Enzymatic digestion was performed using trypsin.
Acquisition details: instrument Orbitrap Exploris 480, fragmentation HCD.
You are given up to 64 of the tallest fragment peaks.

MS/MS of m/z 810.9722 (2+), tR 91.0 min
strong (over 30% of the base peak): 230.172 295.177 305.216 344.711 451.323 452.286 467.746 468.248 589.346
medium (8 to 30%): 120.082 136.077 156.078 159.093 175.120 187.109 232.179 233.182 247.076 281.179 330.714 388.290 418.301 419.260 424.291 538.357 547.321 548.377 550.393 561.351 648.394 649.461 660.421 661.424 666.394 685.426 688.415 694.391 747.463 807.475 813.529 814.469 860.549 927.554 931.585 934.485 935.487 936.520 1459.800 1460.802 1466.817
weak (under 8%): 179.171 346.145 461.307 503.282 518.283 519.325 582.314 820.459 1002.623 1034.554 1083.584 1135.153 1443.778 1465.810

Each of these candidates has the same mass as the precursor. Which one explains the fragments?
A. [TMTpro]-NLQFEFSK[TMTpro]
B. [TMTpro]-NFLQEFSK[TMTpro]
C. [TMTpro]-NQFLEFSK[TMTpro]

C fits best. How many b and y ions does each candidate match? 8 for A, 8 for B and 11 for C.

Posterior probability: 0.99
Interpreted peaks:
y1	451.323
whole tag	305.216
imm F	120.082
b3	694.391
b2	547.321
y5	927.554
b4	807.475
y3	685.426
b1	419.260
y2	538.357
b5	936.520
y4	814.469
a3	666.394
a2	519.325
b6	1083.584